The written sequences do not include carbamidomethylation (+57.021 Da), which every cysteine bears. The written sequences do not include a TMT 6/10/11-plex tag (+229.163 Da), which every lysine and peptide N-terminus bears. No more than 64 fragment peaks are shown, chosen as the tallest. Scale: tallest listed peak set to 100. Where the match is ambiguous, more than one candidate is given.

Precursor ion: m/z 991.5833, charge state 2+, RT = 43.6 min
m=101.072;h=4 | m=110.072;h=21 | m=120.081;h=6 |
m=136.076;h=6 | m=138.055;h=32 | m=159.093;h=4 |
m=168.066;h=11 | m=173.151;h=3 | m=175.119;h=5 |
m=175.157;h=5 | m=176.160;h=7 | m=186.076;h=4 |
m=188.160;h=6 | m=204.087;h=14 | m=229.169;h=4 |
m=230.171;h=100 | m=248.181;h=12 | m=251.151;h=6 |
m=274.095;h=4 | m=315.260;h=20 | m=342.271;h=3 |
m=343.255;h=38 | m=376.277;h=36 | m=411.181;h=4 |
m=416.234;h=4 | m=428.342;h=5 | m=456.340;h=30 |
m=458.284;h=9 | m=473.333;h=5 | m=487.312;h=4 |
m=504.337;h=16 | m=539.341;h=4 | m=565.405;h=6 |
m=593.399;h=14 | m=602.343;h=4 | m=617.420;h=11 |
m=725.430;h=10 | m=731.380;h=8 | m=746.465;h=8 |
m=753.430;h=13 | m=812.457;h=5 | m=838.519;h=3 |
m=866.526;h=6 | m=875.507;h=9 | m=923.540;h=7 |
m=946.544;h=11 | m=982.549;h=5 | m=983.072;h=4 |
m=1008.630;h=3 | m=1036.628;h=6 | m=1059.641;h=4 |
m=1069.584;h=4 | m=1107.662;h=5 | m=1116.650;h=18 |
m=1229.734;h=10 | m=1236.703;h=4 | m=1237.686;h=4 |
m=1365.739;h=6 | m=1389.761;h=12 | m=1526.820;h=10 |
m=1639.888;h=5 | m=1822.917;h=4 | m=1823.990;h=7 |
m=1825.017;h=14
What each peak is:
m/z 101.072: imm. Q
m/z 110.072: imm. H
m/z 230.171: whole tag
m/z 251.151: int LH
m/z 315.260: a1
m/z 343.255: b1
m/z 376.277: y1
m/z 411.181: int LHC
m/z 428.342: a2
m/z 456.340: b2
m/z 487.312: y2-17
m/z 504.337: y2
m/z 565.405: a3
m/z 593.399: b3
m/z 617.420: y3
m/z 746.465: y4
m/z 753.430: b4
m/z 838.519: a5
m/z 866.526: b5
m/z 875.507: y5
m/z 923.540: b6
m/z 946.544: y6
m/z 983.072: prec-17^2
m/z 1008.630: a7
m/z 1036.628: b7
m/z 1107.662: b8
m/z 1116.650: y8
m/z 1229.734: y9
m/z 1236.703: b9
m/z 1365.739: b10
m/z 1389.761: y10
m/z 1526.820: y11
Potential peptides: {"ILHCLGLAEEIQK": 0.99}
Molecular formula: C83[13C]8H154N20[15N]2O24S; Precursor error: +4.3 ppm; Intensity explained: 67%; Backbone bonds with an ion: 12 of 12; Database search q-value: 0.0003; Source protein: Biliverdin reductase A (BLVRA, P53004); Location: 278-290; Organism: Homo sapiens; Measured neutral mass: 1981.152 Da; Residues the ladder does not order: none

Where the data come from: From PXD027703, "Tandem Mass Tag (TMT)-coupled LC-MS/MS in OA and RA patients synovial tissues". Sample origin: Homo sapiens. The protein sample was treated with trypsin for digestion. MS2 spectra: HCD, acquired on Q Exactive.